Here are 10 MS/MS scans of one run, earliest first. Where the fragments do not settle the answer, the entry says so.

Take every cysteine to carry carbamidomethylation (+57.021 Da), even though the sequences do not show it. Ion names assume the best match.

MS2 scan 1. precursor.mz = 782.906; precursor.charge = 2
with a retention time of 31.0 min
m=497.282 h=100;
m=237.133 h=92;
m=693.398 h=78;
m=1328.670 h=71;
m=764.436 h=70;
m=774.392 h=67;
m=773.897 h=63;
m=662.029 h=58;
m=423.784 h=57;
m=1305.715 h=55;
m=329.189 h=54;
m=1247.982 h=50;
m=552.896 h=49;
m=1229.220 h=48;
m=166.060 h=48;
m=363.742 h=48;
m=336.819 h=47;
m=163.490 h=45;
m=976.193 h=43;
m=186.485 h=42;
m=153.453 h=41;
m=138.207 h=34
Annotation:
| m/z | ion |
|---|---|
| 329.189 | y3 |
| 497.282 | y5 |
| 693.398 | y7 |
| 764.436 | y8 |
| 1328.670 | y13 |
| 237.133 | b2 |
| 773.897 | precursor-18^2+ |
| 774.392 | precursor-17^2+ |
Leading candidate: VHSAGWYAPVPAPGR (90%)
Formula: C73H105N21O18 | Precursor neutral mass: 1563.797 Da | Residues whose order the peaks leave open: V1-H2, S3-Y7, P9-V10, P11-A12, P13-R15

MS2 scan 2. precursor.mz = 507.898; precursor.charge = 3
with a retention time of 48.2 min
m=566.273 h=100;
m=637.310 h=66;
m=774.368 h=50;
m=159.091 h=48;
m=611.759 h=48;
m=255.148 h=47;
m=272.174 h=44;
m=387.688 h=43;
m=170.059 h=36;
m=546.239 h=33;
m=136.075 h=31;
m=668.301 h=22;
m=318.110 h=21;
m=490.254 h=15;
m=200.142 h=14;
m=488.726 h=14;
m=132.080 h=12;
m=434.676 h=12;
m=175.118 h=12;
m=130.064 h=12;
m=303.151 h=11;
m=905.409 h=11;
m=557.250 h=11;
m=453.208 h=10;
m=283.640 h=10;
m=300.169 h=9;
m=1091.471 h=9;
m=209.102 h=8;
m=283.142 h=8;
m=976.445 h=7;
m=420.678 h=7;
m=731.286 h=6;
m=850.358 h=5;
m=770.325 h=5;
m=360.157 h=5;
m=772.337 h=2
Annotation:
| m/z | ion |
|---|---|
| 175.118 | y1 |
| 566.273 | y4 |
| 283.640 | y4^2+ |
| 637.310 | y5 |
| 774.368 | y6 |
| 387.688 | y6^2+ |
| 905.409 | y7 |
| 453.208 | y7^2+ |
| 976.445 | y8 |
| 488.726 | y8^2+ |
| 1091.471 | y9 |
| 611.759 | y10^2+ |
| 668.301 | y11^2+ |
| 300.169 | b2 |
| 546.239 | b4 |
| 272.174 | a2 |
| 209.102 | HA internal |
| 318.110 | MDA internal |
| 360.157 | LMD internal |
| 136.075 | imm(Y) |
| 159.091 | imm(W) |
Leading candidate: WLMDAMHAPYMR (99%)
Formula: C68H100N18O16S3 | Precursor neutral mass: 1520.672 Da | Residues whose order the peaks leave open: P9-M11

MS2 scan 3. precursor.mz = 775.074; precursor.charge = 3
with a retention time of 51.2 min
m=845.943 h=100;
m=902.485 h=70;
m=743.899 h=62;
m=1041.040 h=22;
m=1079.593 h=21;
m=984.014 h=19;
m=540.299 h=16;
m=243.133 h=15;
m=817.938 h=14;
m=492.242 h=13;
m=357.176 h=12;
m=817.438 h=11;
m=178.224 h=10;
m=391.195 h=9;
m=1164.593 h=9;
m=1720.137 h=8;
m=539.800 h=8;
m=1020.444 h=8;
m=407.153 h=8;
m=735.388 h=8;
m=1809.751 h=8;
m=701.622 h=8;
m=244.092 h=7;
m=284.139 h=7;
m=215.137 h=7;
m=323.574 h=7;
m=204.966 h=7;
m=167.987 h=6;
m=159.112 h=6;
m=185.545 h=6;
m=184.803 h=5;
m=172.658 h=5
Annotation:
| m/z | ion |
|---|---|
| 743.899 | y15^2+ |
| 817.438 | y16^2+ |
| 845.943 | y17^2+ |
| 902.485 | y18^2+ |
| 984.014 | y19^2+ |
| 1041.040 | y20^2+ |
| 243.133 | b2 |
| 357.176 | b3 |
| 735.388 | y15-17^2+ |
| 215.137 | a2 |
| 244.092 | EN internal |
| 391.195 | NYL internal |
| 407.153 | ENY internal |
| 817.938 | y16^2+ isotope |
Leading candidate: IENYLGFPTGISGAELATSARR (90%)
Formula: C102H163N29O33 | Precursor neutral mass: 2322.200 Da | Residues whose order the peaks leave open: I1-E2, P8-R22

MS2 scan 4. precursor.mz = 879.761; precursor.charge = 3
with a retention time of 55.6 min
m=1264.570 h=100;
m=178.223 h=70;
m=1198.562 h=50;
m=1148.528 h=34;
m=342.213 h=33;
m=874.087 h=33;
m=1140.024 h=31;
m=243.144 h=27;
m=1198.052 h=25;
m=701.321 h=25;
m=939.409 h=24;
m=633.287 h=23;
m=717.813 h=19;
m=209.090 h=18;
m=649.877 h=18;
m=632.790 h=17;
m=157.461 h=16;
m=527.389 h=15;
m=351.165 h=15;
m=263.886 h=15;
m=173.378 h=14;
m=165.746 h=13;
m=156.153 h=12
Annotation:
| m/z | ion |
|---|---|
| 939.409 | y7 |
| 1264.570 | y10 |
| 632.790 | y10^2+ |
| 701.321 | y11^2+ |
| 1148.528 | y18^2+ |
| 1198.052 | y19^2+ |
| 243.144 | b2 |
| 342.213 | b3 |
| 1140.024 | y18-17^2+ |
| 874.087 | precursor-17^3+ |
| 633.287 | y10^2+ isotope |
| 1198.562 | y19^2+ isotope |
Leading candidate: NKVQNLTQFYHPLDMFGEWNR (90%)
Formula: C120H173N33O33S | Precursor neutral mass: 2636.261 Da | Residues whose order the peaks leave open: N1-K2, Q4-Y10, P12-D14, M15-R21

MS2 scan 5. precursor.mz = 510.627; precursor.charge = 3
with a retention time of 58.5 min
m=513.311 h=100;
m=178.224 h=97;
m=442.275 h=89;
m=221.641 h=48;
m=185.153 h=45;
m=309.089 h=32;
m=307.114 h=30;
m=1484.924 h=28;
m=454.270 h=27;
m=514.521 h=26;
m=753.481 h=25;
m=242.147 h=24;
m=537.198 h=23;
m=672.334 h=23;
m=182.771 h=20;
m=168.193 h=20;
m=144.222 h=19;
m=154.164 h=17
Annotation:
| m/z | ion |
|---|---|
| 442.275 | y4 |
| 221.641 | y4^2+ |
| 513.311 | y5 |
| 242.147 | b3 |
Leading candidate: IGAIEFATTIAPGLR (60%)
Precursor neutral mass: 1528.859 Da

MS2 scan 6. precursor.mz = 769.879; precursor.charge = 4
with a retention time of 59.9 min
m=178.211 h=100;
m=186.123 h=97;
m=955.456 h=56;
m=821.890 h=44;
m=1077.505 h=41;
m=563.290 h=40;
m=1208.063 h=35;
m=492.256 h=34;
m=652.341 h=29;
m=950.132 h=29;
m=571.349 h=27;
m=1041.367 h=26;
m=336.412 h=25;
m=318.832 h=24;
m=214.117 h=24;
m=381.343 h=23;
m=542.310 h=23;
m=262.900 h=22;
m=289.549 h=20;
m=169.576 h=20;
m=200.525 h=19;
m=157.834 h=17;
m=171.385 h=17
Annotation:
| m/z | ion |
|---|---|
| 492.256 | y4 |
| 563.290 | y5 |
| 1077.505 | y9 |
| 821.890 | y14^2+ |
| 214.117 | b2 |
| 1208.063 | b20^2+ |
| 186.123 | a2 |
Leading candidate: NVNTVFQHYALFPHMTVWDNVAYGPR (60%)
Precursor neutral mass: 3075.487 Da

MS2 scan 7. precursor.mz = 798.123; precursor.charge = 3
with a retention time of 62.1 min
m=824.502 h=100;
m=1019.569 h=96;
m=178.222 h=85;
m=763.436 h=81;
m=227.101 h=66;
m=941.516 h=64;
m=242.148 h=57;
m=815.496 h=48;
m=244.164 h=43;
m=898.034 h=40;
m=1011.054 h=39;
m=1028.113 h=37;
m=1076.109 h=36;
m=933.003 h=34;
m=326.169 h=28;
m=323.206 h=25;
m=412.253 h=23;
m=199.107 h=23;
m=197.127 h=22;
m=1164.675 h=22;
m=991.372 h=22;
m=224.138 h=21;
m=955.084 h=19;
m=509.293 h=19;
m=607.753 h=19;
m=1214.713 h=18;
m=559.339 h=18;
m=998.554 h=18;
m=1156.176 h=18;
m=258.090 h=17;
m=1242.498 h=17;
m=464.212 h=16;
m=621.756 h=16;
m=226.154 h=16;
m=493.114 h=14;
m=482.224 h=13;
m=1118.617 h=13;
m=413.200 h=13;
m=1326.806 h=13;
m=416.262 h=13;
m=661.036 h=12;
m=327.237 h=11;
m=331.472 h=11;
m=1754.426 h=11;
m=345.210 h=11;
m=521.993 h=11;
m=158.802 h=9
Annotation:
| m/z | ion |
|---|---|
| 416.262 | y4 |
| 763.436 | y14^2+ |
| 941.516 | y18^2+ |
| 1019.569 | y20^2+ |
| 1076.109 | y21^2+ |
| 242.148 | b3 |
| 412.253 | b5 |
| 933.003 | y18-17^2+ |
| 1011.054 | y20-17^2+ |
| 224.138 | b3-18 |
Leading candidate: AAVIGVAAVDAGLRAWALRDLAGR (90%)
Formula: C106H178N34O29 | Precursor neutral mass: 2391.347 Da | Residues whose order the peaks leave open: A1-V3, A7-D10, A11-D20, L21-R24

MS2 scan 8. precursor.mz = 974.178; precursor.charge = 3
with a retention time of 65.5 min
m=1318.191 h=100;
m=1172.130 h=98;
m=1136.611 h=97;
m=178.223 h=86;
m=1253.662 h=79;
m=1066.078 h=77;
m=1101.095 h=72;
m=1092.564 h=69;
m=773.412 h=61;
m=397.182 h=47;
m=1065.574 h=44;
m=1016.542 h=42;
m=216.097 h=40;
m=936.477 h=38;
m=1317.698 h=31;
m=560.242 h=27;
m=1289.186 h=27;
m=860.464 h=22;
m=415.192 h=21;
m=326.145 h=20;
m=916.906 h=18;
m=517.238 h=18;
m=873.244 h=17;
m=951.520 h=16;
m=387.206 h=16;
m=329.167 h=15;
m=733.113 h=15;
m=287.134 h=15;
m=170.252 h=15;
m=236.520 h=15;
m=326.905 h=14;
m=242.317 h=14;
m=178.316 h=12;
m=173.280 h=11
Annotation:
| m/z | ion |
|---|---|
| 773.412 | y7 |
| 387.206 | y7^2+ |
| 936.477 | y8 |
| 1092.564 | y10 |
| 951.520 | y18^2+ |
| 1065.574 | y20^2+ |
| 1101.095 | y21^2+ |
| 1136.611 | y22^2+ |
| 1172.130 | y23^2+ |
| 1253.662 | y24^2+ |
| 1289.186 | y25^2+ |
| 1317.698 | y26^2+ |
| 216.097 | b3 |
| 287.134 | b4 |
| 415.192 | b6 |
| 326.145 | b5-18 |
| 397.182 | b6-18 |
| 560.242 | b7-18 |
| 1066.078 | y20^2+ isotope |
Leading candidate: SAGAGAYAAAVEALRAGELVGVYPEATISR (90%)
Formula: C128H206N36O42 | Precursor neutral mass: 2919.512 Da | Residues whose order the peaks leave open: S1-G3, V11-E12, A13-V20, G21-V22, P24-R30

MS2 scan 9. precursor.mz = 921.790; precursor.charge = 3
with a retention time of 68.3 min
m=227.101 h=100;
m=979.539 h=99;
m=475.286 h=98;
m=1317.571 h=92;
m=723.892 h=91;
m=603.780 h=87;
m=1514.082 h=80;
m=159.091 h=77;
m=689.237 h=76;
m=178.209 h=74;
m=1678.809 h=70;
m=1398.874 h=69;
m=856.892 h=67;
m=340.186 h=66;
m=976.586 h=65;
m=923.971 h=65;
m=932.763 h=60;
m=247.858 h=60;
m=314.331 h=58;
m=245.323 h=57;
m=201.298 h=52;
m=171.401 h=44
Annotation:
| m/z | ion |
|---|---|
| 475.286 | y5 |
| 979.539 | y9 |
| 723.892 | y13^2+ |
| 1317.571 | b10 |
| 340.186 | PEI internal |
| 159.091 | imm(W) |
Leading candidate: ADWKHMWSFQPEIQDYLLGVTAK (60%)
Precursor neutral mass: 2762.348 Da

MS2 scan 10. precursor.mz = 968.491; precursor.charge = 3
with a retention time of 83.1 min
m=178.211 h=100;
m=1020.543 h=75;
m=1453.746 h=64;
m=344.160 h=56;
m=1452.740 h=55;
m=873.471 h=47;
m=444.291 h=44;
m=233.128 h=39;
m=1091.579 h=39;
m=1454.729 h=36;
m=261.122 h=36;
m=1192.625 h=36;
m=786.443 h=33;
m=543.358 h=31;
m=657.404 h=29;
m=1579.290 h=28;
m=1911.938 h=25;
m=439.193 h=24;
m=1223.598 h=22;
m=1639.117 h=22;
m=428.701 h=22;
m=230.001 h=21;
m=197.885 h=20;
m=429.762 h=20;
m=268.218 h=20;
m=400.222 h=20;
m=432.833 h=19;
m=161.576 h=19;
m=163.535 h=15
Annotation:
| m/z | ion |
|---|---|
| 444.291 | y4 |
| 543.358 | y5 |
| 657.404 | y6 |
| 786.443 | y7 |
| 873.471 | y8 |
| 1020.543 | y9 |
| 1091.579 | y10 |
| 1192.625 | y11 |
| 1452.740 | y13 |
| 1453.746 | y13 isotope |
Leading candidate: ADGLATTIGGVFNSFPYTAFSENVGLVR (90%)
Formula: C132H199N33O41 | Precursor neutral mass: 2902.451 Da | Residues whose order the peaks leave open: A1-F15, P16-Y17, G25-R28

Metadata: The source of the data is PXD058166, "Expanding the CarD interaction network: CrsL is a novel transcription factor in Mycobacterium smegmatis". Derived from Mycolicibacterium smegmatis. FLAG pull-downs were used to find interaction partners of the essential transcription factor CarD and of ApeB in Mycobacterium smegmatis. Eluates from CarD-FLAG, ApeB-FLAG and untagged wild-type strains were analysed at exponential and stationary growth phase, one run each. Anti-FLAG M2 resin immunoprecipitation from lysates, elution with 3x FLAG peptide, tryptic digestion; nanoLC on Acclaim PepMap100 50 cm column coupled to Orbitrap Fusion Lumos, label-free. Recorded for this sample: material: cells; genotype: ApeB-FLAG; treatment: anhydrotetracycline induction; dose: 10 ng/mL anhydrotetracycline; time: stationary phase (24 h); medium: Middlebrook 7H9 with 0.2% glycerol and 0.05% Tween 80; extract: anti-FLAG immunoprecipitation eluate. The digestion used trypsin. MS2 spectra: HCD, acquired on Orbitrap Fusion Lumos.